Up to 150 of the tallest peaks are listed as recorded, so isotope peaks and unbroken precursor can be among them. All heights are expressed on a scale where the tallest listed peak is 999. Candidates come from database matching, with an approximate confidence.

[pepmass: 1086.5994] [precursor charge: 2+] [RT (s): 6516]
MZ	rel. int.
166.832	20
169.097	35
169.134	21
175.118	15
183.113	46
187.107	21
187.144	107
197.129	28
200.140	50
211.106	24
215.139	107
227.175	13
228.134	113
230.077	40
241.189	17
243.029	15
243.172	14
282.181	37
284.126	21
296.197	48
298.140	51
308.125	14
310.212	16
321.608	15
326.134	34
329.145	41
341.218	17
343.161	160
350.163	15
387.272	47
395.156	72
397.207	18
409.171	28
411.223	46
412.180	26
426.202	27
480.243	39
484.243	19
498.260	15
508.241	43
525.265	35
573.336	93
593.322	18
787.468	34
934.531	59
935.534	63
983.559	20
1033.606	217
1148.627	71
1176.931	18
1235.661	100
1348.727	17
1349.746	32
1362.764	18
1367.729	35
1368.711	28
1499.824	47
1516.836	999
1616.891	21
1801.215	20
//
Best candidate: TILNDVPALSDVFTIGEVLR
Estimated confidence: 99%
PTMs: none
Mass error: +0.2 ppm
Share of listed intensity explained: 75%
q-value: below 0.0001
Protein: UDP-N-acetylglucosamine 1-carboxyvinyltransferase (murA, A0A0B6AJU0)
Measured neutral mass: 2171.184 Da
Residues whose order the peaks leave open: T1-I2, L3-V6, P7-A8, T14-I15, G16-E17, V18-L19
Fragment matches:
* 169.097 = int(PA)
* 175.118 = y(1)
* 187.144 = a(2)
* 197.129 = b(2)-18
* 200.140 = int(LN-28)
* 215.139 = b(2)
* 227.175 = int(IL)
* 228.134 = int(LN)
* 230.077 = int(ND)
* 282.181 = int(PAL)
* 310.212 = b(3)-18
* 329.145 = int(NDV)
* 341.218 = int(ILN)
* 343.161 = int(LND)
* 387.272 = y(3)
* 484.243 = int(PALSD)
* 573.336 = y(5)
* 787.468 = y(7)
* 934.531 = y(8)
* 935.534 = y(8) 13C
* 1033.606 = y(9)
* 1148.627 = y(10)
* 1235.661 = y(11)
* 1348.727 = y(12)
* 1367.729 = b(13)-18
* 1368.711 = b(13)-17
* 1499.824 = y(14)-17
* 1516.836 = y(14)

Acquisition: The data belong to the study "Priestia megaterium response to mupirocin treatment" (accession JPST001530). Material from Priestia megaterium NBRC 15308 = ATCC 14581 was analysed. Sample details: strain: NBRC 15308 (ATCC 14581). The protease here was trypsin. Acquisition instrument: Q Exactive.